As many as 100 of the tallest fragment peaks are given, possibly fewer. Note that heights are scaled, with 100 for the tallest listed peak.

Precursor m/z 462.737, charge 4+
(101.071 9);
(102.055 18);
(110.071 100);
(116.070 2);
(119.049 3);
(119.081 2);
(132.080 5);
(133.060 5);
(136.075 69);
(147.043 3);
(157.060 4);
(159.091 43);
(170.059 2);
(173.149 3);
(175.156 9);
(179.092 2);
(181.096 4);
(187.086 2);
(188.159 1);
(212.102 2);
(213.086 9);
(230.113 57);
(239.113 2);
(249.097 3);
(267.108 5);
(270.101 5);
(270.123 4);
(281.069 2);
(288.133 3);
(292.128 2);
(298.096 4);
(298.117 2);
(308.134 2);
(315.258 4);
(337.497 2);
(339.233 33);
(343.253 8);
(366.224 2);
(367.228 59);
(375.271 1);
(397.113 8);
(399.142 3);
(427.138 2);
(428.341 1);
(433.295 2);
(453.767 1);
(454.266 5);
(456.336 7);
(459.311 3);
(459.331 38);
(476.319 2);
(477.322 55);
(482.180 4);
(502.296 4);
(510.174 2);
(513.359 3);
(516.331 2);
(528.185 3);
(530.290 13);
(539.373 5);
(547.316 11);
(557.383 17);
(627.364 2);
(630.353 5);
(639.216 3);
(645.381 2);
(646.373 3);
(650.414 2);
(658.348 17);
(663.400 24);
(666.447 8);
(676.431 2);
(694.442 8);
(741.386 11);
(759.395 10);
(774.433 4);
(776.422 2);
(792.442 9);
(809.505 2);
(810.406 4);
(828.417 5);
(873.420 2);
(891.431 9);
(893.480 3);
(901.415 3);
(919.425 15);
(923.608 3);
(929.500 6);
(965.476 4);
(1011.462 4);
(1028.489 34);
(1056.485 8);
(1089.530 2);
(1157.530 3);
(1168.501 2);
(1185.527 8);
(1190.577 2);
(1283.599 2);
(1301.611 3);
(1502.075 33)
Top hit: (tmt)-HYQTC(cam)HEWTK(tmt) (confidence 99%)
Formula: C77[13C]8H124N20[15N]2O22S; Monoisotopic mass: 1846.9190 Da; Cleavages seen: 8 of 9; Protein match: Uncharacterized protein (NEMVEDRAFT_v1g245862, A7SKF1); Taxon: Nematostella vectensis; Neutral mass: 1846.919 Da
Fragment annotation: 110.07 [H immonium], 136.08 [Y immonium], 367.23 [b1], 230.11 [internal QT], 477.32 [y2], 159.09 [W immonium], 1028.49 [a6], 339.23 [a1], 663.40 [y3], 102.06 [E immonium], 658.35 [b3], 919.43 [b5], 530.29 [b2], 741.39 [b4-H2O], 759.40 [b4], 792.44 [y4], 891.43 [a5], 101.07 [Q immonium], 1056.49 [b6], 1185.53 [b7], 929.50 [y5], 630.35 [a3], 267.11 [internal HE], 270.10 [internal C(cam)H-CO], 502.30 [a2], 298.10 [internal C(cam)H], 270.12 [internal WT-H2O], 774.43 [y4-H2O], 399.14 [internal TC(cam)H], 1157.53 [a7], 1301.61 [y8-NH3], 901.42 [b5-H2O], 459.31 [y2-H2O], 249.10 [internal HE-H2O], 528.19 [internal TC(cam)HE], 288.13 [internal WT], 646.37 [y3-NH3], 292.13 [internal YQ], 239.11 [internal HE-CO], 427.14 [internal C(cam)HE], 1089.53 [y6], 212.10 [internal QT-H2O], 1190.58 [y7], 1168.50 [b7-NH3]

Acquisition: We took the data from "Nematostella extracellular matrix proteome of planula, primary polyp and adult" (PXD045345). Sample from Nematostella vectensis. Sample conditions: material: decellularized mesoglea (extracellular matrix). Digest: trypsin. Tandem mass spectra were obtained on Q Exactive.